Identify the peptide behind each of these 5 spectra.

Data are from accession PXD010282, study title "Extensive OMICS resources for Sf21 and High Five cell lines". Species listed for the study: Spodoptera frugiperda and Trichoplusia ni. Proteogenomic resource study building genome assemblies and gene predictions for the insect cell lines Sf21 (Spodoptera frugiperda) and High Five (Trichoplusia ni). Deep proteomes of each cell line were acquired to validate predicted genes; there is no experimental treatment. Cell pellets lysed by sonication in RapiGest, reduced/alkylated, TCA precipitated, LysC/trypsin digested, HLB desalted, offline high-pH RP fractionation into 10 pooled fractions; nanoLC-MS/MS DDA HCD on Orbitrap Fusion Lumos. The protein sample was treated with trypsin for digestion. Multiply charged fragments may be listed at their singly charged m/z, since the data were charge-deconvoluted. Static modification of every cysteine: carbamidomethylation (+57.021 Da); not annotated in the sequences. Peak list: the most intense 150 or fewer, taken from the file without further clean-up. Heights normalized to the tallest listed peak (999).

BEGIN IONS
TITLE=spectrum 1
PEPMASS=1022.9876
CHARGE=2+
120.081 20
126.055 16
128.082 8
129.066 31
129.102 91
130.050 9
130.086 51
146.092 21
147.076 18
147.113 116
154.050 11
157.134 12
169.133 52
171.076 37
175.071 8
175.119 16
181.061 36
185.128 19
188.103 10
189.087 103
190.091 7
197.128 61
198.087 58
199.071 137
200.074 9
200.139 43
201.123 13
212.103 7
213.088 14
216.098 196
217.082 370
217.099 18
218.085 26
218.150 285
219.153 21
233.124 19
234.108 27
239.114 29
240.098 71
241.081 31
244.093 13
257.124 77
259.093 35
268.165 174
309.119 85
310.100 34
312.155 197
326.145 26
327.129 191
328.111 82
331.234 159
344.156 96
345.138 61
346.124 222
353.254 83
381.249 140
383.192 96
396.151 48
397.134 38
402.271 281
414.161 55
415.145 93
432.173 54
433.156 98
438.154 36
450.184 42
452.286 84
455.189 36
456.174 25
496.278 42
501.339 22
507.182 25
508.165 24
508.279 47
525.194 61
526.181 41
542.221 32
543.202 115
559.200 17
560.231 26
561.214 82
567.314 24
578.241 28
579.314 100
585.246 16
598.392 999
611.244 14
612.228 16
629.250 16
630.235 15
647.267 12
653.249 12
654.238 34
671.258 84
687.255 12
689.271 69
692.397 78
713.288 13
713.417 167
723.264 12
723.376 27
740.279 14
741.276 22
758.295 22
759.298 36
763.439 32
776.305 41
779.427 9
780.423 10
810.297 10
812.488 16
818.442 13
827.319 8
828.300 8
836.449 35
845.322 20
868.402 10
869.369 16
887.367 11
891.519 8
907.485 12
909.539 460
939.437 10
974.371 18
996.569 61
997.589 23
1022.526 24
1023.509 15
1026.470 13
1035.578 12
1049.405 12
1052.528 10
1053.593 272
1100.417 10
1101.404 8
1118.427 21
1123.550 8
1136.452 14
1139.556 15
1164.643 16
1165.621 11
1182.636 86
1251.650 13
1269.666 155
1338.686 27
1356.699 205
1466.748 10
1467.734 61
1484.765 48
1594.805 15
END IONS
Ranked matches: {"SEESQQSSEGSPVDPVAIAK": "confident, 99%"}
Peaks accounted for:
y1-H2O 129.102
y1-NH3 130.086
internal SS-CO 147.076
y1 147.113
internal AI-CO 157.134
internal PV-CO 169.133
internal SS 175.071
internal AI 185.128
internal SQ-CO 188.103
a2 189.087
a2 isotope 190.091
internal PV 197.128
internal SQ-H2O 198.087
b2-H2O 199.071
b2-H2O isotope 200.074
y2-H2O 200.139
y2-NH3 201.123
internal DP 213.088
internal SQ 216.098
b2 217.082
internal SQ isotope 217.099
b2 isotope 218.085
y2 218.150
y2 isotope 219.153
internal EE-H2O 241.081
internal QQ 257.124
internal EE 259.093
internal PVA 268.165
internal PVD 312.155
internal SQQ-H2O 326.145
internal ESQ-H2O 327.129
b3-H2O 328.111
y3 331.234
internal SQQ 344.156
internal ESQ 345.138
b3 346.124
internal PVAI 381.249
internal DPVA 383.192
y4 402.271
b4-H2O 415.145
internal QSSE 432.173
b4 433.156
internal PVAIA 452.286
y5 501.339
internal PVDPV 508.279
b5-H2O 543.202
b5 561.214
internal PVDPVA 579.314
y6 598.392
b6-H2O 671.258
b6 689.271
y7 713.417
b7-H2O 758.295
b7 776.305
y8 812.488
b8-H2O 845.322
y9 909.539
b9-H2O 974.371
y10 996.569
y11-H2O 1035.578
b10 1049.405
y11 1053.593
b11-H2O 1118.427
y12 1182.636
y13-H2O 1251.650
y13 1269.666
y14-H2O 1338.686
y14 1356.699
y15-H2O 1466.748
y15-NH3 1467.734
y15 1484.765
y16-H2O 1594.805

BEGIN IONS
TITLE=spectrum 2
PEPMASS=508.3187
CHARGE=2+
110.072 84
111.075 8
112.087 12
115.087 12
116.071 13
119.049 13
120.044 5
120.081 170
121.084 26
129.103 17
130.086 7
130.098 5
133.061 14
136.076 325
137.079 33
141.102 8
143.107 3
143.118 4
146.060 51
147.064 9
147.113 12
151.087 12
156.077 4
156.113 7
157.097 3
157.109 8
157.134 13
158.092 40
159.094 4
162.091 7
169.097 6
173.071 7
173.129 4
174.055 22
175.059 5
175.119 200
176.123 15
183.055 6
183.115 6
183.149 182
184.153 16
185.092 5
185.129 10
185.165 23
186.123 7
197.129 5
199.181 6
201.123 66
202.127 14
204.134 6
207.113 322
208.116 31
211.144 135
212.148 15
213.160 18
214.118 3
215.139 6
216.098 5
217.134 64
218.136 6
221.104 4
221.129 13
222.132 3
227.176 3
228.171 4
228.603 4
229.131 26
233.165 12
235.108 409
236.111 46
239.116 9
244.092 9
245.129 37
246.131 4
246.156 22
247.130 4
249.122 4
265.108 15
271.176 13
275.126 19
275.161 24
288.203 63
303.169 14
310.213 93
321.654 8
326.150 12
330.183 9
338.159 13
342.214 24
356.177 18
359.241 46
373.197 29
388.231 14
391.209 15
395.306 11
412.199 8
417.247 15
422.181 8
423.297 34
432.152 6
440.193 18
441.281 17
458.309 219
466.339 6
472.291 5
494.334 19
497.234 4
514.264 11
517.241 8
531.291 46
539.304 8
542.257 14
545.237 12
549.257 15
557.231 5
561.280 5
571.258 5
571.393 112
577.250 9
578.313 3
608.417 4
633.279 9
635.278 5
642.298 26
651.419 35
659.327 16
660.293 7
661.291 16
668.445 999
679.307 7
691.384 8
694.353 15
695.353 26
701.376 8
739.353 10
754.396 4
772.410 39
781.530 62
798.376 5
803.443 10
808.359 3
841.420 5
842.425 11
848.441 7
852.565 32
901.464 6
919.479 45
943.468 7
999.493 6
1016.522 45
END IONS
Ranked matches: {"YAIPIVLAR": "confident, 99%"}
Peaks accounted for:
R-NH3 immonium 112.087
Y immonium 136.076
Y immonium isotope 137.079
y1-H2O 157.109
internal AI-CO 157.134
y1-NH3 158.092
y1-NH3 isotope 159.094
y1 175.119
y1 isotope 176.123
internal IP-CO 183.149
internal IP-CO isotope 184.153
internal AI 185.129
internal IV-CO 185.165
a2 207.113
a2 isotope 208.116
internal IP 211.144
internal IP isotope 212.148
internal IV 213.160
y2-NH3 229.131
b2 235.108
b2 isotope 236.111
y2 246.156
internal PIV 310.213
b3-H2O 330.183
y3-NH3 342.214
y3 359.241
internal IPIV 423.297
y4-NH3 441.281
y4 458.309
internal PIVLA 494.334
y5 571.393
y6-NH3 651.419
y6 668.445
y7 781.530
y8 852.565

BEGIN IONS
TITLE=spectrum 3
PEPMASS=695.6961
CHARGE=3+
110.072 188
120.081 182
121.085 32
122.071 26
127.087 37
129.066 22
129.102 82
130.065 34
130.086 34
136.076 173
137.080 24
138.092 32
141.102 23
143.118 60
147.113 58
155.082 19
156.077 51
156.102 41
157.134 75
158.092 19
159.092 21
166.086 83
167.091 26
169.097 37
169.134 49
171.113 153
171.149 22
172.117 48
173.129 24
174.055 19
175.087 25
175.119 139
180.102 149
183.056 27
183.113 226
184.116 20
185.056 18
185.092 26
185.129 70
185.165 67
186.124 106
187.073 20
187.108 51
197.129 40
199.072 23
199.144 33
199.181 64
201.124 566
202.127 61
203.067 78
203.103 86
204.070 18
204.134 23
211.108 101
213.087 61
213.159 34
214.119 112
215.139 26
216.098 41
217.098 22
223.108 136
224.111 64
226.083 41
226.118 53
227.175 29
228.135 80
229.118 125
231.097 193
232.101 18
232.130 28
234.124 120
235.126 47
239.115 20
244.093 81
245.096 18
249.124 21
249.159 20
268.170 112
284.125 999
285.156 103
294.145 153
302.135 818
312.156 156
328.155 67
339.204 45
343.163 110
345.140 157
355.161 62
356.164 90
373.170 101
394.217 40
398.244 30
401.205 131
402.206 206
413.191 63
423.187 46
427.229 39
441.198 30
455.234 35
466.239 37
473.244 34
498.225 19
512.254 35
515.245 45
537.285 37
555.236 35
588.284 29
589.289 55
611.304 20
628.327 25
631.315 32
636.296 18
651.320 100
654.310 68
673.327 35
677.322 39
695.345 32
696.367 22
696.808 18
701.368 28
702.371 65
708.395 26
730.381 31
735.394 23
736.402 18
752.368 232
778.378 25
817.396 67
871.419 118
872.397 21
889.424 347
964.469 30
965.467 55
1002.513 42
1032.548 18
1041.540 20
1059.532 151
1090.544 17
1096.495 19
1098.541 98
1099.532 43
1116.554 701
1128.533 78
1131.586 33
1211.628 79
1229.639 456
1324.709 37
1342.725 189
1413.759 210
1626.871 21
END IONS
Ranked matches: {"EVTENVALIGGLHTNFTNR": "confident, 99%"}
Peaks accounted for:
H immonium 110.072
F immonium 120.081
F immonium isotope 121.085
y1-NH3 158.092
y1 175.119
a2 201.124
a2 isotope 202.127
b2-H2O 211.108
internal IGG 228.135
b2 229.118
internal NVA 285.156
b3-H2O 312.156
internal ENV 343.163
internal TEN 345.140
b4-H2O 441.198
internal LHTN 466.239
b5-H2O 555.236
y5 651.320
b6-H2O 654.310
y6 752.368
y7-H2O 871.419
y7-NH3 872.397
y7 889.424
y8 1002.513
y9 1059.532
y10-H2O 1098.541
y10 1116.554
y11-H2O 1211.628
y11 1229.639
y12-H2O 1324.709
y12 1342.725
y13 1413.759
y15 1626.871

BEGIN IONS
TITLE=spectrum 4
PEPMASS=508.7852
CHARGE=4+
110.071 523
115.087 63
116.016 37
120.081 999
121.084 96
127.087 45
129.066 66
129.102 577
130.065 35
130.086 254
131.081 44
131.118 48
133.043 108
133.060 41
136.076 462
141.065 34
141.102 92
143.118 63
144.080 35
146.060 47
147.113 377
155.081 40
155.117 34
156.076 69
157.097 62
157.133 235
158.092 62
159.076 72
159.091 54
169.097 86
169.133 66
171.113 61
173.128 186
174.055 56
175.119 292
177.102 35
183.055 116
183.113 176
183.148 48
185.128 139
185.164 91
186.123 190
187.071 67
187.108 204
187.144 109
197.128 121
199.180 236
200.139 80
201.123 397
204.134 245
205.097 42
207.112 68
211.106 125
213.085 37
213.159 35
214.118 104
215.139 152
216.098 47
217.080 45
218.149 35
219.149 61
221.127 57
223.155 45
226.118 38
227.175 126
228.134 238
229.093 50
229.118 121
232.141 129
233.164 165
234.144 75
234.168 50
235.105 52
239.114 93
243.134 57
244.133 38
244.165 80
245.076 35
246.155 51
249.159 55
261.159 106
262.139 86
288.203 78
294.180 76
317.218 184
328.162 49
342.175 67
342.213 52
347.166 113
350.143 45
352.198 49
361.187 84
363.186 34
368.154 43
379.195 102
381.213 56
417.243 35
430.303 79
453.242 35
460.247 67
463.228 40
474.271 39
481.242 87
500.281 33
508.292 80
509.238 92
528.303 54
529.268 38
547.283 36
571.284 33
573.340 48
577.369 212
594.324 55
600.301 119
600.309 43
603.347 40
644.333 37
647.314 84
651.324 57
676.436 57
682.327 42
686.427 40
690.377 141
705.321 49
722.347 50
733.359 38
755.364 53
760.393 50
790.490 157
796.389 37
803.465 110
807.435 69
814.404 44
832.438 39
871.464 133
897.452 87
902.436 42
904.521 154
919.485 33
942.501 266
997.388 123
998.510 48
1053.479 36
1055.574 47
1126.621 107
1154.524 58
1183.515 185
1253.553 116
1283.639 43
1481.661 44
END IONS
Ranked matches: {"IETHIVNVALANIRPEDK": "confident, 99%"}
Peaks accounted for:
H immonium 110.071
y1-H2O 129.102
y1-NH3 130.086
y1 147.113
a2 215.139
b2 243.134
y2 262.139
b4-H2O 463.228
b4 481.242
b5 594.324
y5 644.333
b7 807.435
y7 871.464
y8 942.501
y10 1126.621

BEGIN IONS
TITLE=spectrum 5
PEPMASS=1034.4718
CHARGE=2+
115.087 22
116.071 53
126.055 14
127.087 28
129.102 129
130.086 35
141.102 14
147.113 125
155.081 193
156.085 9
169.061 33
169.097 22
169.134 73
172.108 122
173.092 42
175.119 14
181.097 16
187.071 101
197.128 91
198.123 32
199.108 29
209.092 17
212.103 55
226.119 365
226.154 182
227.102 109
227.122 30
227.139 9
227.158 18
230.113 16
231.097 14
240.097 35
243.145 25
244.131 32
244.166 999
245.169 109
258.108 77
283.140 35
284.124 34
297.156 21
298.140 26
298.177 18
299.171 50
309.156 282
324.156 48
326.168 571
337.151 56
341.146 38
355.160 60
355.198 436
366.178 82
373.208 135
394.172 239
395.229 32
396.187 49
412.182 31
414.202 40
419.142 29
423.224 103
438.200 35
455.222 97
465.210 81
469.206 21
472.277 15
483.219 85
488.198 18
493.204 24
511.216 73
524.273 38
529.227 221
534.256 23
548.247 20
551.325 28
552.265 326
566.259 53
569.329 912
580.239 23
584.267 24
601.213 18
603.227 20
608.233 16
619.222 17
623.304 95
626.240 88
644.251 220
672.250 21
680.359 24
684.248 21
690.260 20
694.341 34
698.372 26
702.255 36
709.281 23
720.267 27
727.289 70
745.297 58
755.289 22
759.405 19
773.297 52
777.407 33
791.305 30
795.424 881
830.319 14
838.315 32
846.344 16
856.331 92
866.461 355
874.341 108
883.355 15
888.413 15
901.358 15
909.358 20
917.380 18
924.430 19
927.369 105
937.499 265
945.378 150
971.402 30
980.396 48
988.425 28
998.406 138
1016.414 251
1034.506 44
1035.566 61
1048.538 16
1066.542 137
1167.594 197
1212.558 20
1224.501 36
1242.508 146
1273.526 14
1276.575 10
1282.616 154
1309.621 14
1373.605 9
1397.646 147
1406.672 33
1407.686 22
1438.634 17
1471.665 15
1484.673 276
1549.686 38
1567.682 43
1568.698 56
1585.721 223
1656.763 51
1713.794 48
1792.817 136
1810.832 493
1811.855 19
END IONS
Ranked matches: {"EGAPGATSDDTEAAPEPVEPK": "confident, 99%"}
Peaks accounted for:
internal PG-CO 127.087
y1-H2O 129.102
y1-NH3 130.086
internal AP-CO 141.102
y1 147.113
internal PG 155.081
internal PG isotope 156.085
b2-H2O 169.061
internal AP 169.097
internal PV-CO 169.134
internal AT 173.092
b2 187.071
internal PV 197.128
internal PE-CO 199.108
internal PE-H2O 209.092
internal GAP 226.119
y2-H2O 226.154
internal PE 227.102
internal GAP isotope 227.122
y2-NH3 227.139
a3 230.113
internal TE 231.097
b3-H2O 240.097
y2 244.166
y2 isotope 245.169
b3 258.108
internal GAPG 283.140
internal APGA 297.156
internal APE 298.140
internal PEP 324.156
b4-H2O 337.151
b4 355.160
y3-H2O 355.198
y3 373.208
b5-H2O 394.172
b5 412.182
internal PGATS 414.202
internal TSDD 419.142
internal PEPV 423.224
a6 455.222
b6-H2O 465.210
y4 472.277
b6 483.219
internal PGATSD 529.227
internal PEPVE 552.265
b7-H2O 566.259
y5 569.329
b7 584.267
y6-H2O 680.359
y6 698.372
y7-H2O 777.407
y7 795.424
y8 866.461
b10 901.358
y9 937.499
y10-H2O 1048.538
y10 1066.542
y11 1167.594
b14 1273.526
y12 1282.616
y13 1397.646
y14 1484.673
y15-NH3 1568.698
y15 1585.721
y16 1656.763
y17 1713.794
y18-H2O 1792.817
y18 1810.832